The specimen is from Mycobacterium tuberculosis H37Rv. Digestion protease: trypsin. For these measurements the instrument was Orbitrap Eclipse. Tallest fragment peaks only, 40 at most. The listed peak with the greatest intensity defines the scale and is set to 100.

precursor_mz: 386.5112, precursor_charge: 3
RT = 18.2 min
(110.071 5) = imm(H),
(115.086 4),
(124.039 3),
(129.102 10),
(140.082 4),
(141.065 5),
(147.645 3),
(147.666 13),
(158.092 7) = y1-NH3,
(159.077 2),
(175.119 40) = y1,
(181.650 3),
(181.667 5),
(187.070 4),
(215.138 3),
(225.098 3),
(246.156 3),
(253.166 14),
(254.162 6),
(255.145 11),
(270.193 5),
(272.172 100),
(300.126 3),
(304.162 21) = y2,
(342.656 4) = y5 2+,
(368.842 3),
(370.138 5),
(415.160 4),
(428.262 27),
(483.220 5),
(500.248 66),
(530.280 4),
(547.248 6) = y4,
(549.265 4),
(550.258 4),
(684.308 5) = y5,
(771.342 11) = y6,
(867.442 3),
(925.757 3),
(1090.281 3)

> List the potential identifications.
  SGELSHQDER: high, 99%

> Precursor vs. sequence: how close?
Theoretical m/z = 386.5109, thus error = +0.8 ppm.

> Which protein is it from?
Cyclic pyranopterin monophosphate synthase 2 (moaC2, P9WJR7), residues 12 to 21.

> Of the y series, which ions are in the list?
y1, y2, y4, y5 and y6.